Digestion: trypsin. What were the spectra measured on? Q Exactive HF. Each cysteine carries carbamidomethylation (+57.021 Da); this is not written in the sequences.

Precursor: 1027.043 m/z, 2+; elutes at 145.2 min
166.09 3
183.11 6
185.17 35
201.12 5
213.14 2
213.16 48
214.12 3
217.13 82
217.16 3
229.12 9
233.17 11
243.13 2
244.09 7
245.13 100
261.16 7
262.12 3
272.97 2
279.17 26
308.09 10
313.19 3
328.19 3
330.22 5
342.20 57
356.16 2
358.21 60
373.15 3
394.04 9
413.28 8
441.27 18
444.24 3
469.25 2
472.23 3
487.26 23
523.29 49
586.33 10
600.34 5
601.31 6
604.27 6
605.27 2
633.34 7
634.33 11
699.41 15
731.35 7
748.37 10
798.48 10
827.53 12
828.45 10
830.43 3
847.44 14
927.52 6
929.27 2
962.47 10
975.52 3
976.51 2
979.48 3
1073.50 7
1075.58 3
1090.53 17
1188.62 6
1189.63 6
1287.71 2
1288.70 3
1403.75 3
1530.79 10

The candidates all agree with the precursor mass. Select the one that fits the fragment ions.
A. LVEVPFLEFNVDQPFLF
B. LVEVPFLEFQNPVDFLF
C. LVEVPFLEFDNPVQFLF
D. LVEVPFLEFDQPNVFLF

A = LVEVPFLEFNVDQPFLF. Matched b and y fragment ions: 11 for A, 8 for B, 9 for C and 9 for D.

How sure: very high
Peak labels: {"y1": 166.09, "a2": 185.17, "b2": 213.16, "y2-18": 261.16, "y2": 279.17, "b3": 342.20, "internal-PFL": 358.21, "a4": 413.28, "b4": 441.27, "internal-PFLE": 487.26, "y4": 523.29, "y5-17": 634.33, "y6-18": 748.37, "b7": 798.48, "y7-18": 847.44, "b8": 927.52, "y8-17": 962.47, "b10": 1188.62, "b10 iso1": 1189.63, "b11": 1287.71, "b13": 1530.79}